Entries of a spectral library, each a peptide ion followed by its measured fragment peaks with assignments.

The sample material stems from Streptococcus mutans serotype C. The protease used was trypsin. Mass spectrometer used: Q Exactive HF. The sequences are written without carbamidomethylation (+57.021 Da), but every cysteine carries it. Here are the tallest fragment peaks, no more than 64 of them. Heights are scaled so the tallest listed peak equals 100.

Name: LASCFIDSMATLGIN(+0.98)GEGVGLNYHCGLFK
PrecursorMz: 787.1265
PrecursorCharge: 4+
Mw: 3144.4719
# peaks
228.135(6) [LN internal]
242.189(9)
258.143(6)
272.162(10) [b3]
286.141(8) [GIN(+0.98) internal]
294.182(22) [y2]
300.154(7)
304.130(8) [MAT internal]
329.217(7)
339.241(7)
359.120(10) [N(+0.98)GEG internal]
364.150(7)
389.239(7)
395.138(6) [SCF internal]
464.284(11) [y4]
533.303(23)
600.299(11)
603.366(8)
605.303(8)
623.252(8)
624.316(31) [y5]
650.352(13)
667.451(7)
680.368(12)
682.839(10) [y12^2]
683.342(11) [y12^2 13C]
692.332(7) [b6]
727.384(8)
749.422(22)
761.372(29) [y6]
775.869(23) [y14^2]
784.931(9)
804.391(8)
807.361(8) [b7]
824.390(11) [y15-H2O^2]
833.384(31) [y15^2]
876.397(8) [b8-H2O]
889.931(8) [y16^2]
894.411(9) [b8]
905.506(97)
914.487(10)
918.436(33) [y17^2]
924.425(22) [y7]
976.548(48)
977.535(25)
1025.446(13) [b9]
1028.549(25)
1038.477(49) [y8]
1151.565(12) [y9]
1179.515(23) [b11-H2O]
1180.502(11)
1191.562(11) [y10-NH3]
1204.638(9)
1205.689(10)
1208.584(100) [y10]
1219.586(24)
1220.629(9)
1342.686(8)
1343.686(8)
1364.675(33) [y12]
1365.647(8)
$$$$
Assignment confidence: 0.99

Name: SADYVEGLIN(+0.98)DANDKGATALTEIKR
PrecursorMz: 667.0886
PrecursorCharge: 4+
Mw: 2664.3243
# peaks
187.071(27)
189.087(11)
199.181(13)
201.123(15)
204.134(14)
229.118(14)
233.128(51)
235.144(24)
244.165(44)
251.102(43)
261.122(70)
263.138(10)
274.102(91) [b3]
279.098(30)
286.139(19) [VEG internal]
300.155(25) [EGL internal]
319.160(15)
340.186(12)
359.026(22)
371.229(11) [y6-H2O^2]
374.207(28)
409.169(25) [a4]
416.296(13) [y3]
432.246(6)
437.165(20) [b4]
531.167(6)
536.240(10) [b5]
545.338(23) [y4]
568.297(6)
573.317(38)
594.353(12) [y11^2]
621.432(11)
646.391(38) [y5]
744.409(24) [y14^2]
759.472(29) [y6]
771.422(80)
772.427(87)
801.923(29) [y15^2]
830.510(20) [y7]
831.501(6)
849.885(12)
850.408(12)
850.926(25) [y16-NH3^2]
859.438(100) [y16^2]
864.590(30)
884.513(23)
885.511(32)
893.512(7)
915.981(34) [y17^2]
931.555(22) [y8]
992.574(6)
1001.024(13) [y19^2]
1002.571(12)
1003.595(11)
1047.561(11)
1048.576(21)
1059.614(64) [y10]
1065.657(6)
1066.046(7)
1136.691(18)
1144.620(7)
1145.627(22)
1187.705(18) [y11]
1237.724(6)
$$$$
Assignment confidence: 0.99

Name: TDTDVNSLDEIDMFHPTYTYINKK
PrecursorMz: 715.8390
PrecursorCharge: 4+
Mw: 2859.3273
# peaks
197.128(5)
199.180(21)
200.103(21)
201.124(10) [SL internal]
202.082(6) [NS internal]
217.082(59) [b2]
218.151(5)
219.080(12)
226.120(17)
229.119(13) [LD internal]
234.124(6)
243.143(10) [NK internal]
245.077(24) [DE internal]
257.126(13)
275.209(11) [y2]
285.135(15) [FH internal]
300.155(5)
303.673(34)
316.151(13) [TDV internal]
358.159(13) [LDE internal]
389.250(19) [y3]
415.146(13) [b4-H2O]
416.174(11) [MFH internal]
430.195(12) [TDVN internal]
433.156(24) [b4]
502.333(5) [y4]
503.210(5)
504.230(12) [a5]
514.218(12) [b5-H2O]
531.206(16) [DMFH internal]
532.222(21) [b5]
632.839(10) [y10^2]
646.267(5) [b6]
707.848(16)
733.304(17) [b7]
766.433(6) [y6]
766.898(12)
771.895(5) [y12^2]
772.391(10)
826.413(11)
829.405(26) [y13^2]
885.942(11) [y14^2]
886.448(16) [y14^2 13C]
888.348(5)
929.519(5) [y7]
950.967(10)
951.478(15)
973.499(20)
999.476(11) [y16-NH3^2]
1007.986(20) [y16^2]
1030.559(10) [y8]
1037.531(18)
1060.530(24)
1061.547(12)
1062.573(9)
1110.582(11) [y9-NH3]
1127.609(100) [y9]
1159.618(5)
1160.621(13)
1173.591(14)
1213.578(16)
1264.673(21) [y10]
1532.771(6)
1626.693(5)
$$$$
Assignment confidence: 0.99